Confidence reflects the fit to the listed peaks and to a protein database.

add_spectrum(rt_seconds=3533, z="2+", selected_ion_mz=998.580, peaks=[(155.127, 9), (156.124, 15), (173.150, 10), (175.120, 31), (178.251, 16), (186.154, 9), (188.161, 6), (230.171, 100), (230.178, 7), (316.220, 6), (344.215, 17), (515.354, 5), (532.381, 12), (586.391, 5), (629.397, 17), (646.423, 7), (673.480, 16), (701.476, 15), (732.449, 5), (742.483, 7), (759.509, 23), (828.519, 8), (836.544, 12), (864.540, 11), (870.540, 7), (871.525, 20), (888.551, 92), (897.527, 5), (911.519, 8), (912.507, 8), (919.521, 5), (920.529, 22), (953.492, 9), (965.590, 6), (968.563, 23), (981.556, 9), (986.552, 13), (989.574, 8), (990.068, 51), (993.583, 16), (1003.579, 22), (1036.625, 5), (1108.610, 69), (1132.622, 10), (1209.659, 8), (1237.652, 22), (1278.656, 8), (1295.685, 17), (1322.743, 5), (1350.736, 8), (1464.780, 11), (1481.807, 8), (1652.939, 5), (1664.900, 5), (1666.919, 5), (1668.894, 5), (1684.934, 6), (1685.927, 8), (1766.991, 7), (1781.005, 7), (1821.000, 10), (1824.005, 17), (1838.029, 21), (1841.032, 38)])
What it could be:
1. (+229.16)-NK(+229.16)YEDEINK(+229.16)R	99%
Matched intensity: 68% | Backbone bonds with an ion: 9 of 9 | Neutral mass: 1995.145 Da
Annotated peaks: y1 (175.12), intact tag (230.17), a1 (316.22), b1 (344.22), y2-NH3 (515.35), y2 (532.38), y3-NH3 (629.40), y3 (646.42), a2 (673.48), b2 (701.48), y4-NH3 (742.48), y4 (759.51), a3 (836.54), b3 (864.54), y5-H2O (870.54), y5-NH3 (871.53), y5 (888.55), b9++ (911.52), a4 (965.59), y6-NH3 (986.55), precursor-H2O++ (989.57), precursor-NH3++ (990.07), b4 (993.58), y6 (1003.58), b5 (1108.61), y7 (1132.62), a6 (1209.66), b6 (1237.65), y8-NH3 (1278.66), y8 (1295.69), a7 (1322.74), b7 (1350.74), b8 (1464.78), y9 (1652.94)

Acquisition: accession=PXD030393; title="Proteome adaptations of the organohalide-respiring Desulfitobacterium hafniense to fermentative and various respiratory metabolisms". The specimen is from Desulfitobacterium hafniense DCB-2. Peptides were produced with trypsin as the protease. Data were collected with HCD fragmentation on Orbitrap Fusion Lumos.